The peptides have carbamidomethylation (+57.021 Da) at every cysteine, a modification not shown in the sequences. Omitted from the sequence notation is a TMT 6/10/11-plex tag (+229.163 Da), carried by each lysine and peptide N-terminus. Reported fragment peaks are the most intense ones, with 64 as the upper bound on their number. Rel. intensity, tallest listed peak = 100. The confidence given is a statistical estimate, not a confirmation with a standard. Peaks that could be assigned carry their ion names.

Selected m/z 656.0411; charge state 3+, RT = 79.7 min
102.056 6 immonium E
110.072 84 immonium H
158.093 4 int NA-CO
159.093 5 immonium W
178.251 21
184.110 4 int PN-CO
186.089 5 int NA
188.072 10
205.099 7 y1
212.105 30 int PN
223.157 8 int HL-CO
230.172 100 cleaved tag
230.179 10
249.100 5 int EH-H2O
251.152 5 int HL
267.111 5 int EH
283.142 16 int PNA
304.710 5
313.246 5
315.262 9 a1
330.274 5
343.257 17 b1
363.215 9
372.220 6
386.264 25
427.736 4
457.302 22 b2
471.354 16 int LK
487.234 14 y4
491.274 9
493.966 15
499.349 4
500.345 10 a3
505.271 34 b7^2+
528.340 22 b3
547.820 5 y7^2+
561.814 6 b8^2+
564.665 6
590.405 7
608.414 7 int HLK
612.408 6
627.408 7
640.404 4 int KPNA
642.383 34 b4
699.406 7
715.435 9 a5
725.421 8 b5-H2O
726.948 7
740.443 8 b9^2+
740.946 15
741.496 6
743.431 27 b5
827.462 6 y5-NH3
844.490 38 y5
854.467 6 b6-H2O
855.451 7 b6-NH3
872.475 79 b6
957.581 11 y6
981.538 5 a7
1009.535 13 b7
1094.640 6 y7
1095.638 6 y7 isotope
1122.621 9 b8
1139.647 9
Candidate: INANTEHLKPNAW (very strong, 99%)
Modifications: only the fixed ones | Molecular formula: C83[13C]8H142N22[15N]2O24 | Mass error: +9.0 ppm | Explained intensity: 79% | Cleavages seen: 10 of 12 | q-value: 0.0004 | Organism: Desulfitobacterium hafniense

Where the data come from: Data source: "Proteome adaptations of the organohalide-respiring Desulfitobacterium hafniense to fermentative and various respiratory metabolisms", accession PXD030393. Origin (species): Desulfitobacterium hafniense DCB-2. The digesting enzyme was trypsin. Note that the data were acquired on Orbitrap Fusion Lumos with HCD fragmentation.